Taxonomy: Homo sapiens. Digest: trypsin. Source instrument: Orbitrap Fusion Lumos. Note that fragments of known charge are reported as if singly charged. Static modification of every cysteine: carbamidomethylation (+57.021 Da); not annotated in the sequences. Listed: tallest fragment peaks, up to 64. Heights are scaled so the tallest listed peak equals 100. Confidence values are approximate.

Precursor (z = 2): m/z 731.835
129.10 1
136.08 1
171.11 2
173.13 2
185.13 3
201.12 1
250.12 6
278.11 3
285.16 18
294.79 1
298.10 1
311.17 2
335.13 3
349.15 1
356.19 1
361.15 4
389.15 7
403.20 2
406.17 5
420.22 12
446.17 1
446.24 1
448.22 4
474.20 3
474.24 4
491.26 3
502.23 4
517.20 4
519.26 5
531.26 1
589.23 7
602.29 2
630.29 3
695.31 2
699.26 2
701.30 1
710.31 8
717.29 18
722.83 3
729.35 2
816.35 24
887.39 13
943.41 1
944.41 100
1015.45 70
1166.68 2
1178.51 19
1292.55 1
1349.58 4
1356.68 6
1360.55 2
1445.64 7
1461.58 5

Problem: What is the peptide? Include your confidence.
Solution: LGNYAGAVQDCER[+10.0083]
Estimated confidence: 99%

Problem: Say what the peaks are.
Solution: immonium Y (136.08), b(2) (171.11), y(1) (185.13), internal NY-CO (250.12), internal NY (278.11), b(3) (285.16), internal GNY (335.13), internal NYA (349.15), internal GAVQ (356.19), internal GNYA (406.17), a(4) (420.22), b(4) (448.22), y(3) (474.20), a(5) (491.26), b(5)-NH3 (502.23), b(5) (519.26), y(4) (589.23), b(7)-NH3 (630.29), y(5) (717.29), prec-H2O++ (722.83), b(8)-NH3 (729.35), y(6) (816.35), y(7) (887.39), y(8) (944.41), y(9) (1015.45), y(10) (1178.51), y(11) (1292.55), y(12) (1349.58)